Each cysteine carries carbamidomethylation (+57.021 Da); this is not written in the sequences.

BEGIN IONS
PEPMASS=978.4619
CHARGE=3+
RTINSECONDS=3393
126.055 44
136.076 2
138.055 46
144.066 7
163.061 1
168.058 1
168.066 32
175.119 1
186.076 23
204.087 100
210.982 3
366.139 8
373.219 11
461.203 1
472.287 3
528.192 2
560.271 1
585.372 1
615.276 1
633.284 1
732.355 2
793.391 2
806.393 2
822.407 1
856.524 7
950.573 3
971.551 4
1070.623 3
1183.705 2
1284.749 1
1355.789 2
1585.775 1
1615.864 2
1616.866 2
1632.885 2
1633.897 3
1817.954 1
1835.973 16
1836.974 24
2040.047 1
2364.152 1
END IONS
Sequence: YN[Glycan:HexNAc4Hex3]ATLVDGTLLVPTR selected as M+2
ID confidence: fairly high, 90%
Modifications: an N-glycan of composition HexNAc4Hex3 on N2 | Theoretical neutral mass: 2930.3642 Da | Share of listed intensity explained: 80% | Bond coverage: 10 of 14 | Protein: peptidylprolyl isomerase (LOC116307798, A0A6P8J857) | Residues: 61-75 | Order not shown by the fragments: Y1-N2, G8-L10, P13-T14
Ions assigned:
175.12	y1
373.22	y3
472.29	y4
585.37	y5
856.52	y8
971.55	y9
1070.62	y10
1183.71	y11
1284.75	y12
1355.79	y13
138.06	ox HexNAc fragment
144.07	ox HexNAc fragment
168.07	ox HexNAc-2H2O
186.08	ox HexNAc-H2O
204.09	ox HexNAc
366.14	ox HexHexNAc
528.19	ox Hex2HexNAc
1632.89	Y0
1835.97	Y1
136.08	Imm-Y
1633.90	Y0 iso1
1836.97	Y1 iso1

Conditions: The sample is from Actinia fragacea. Sample conditions: extract: SDT buffer protein extract, trypsin digest. Peptides were generated by digestion with trypsin. Spectra from Q Exactive HF, fragmentation method HCD.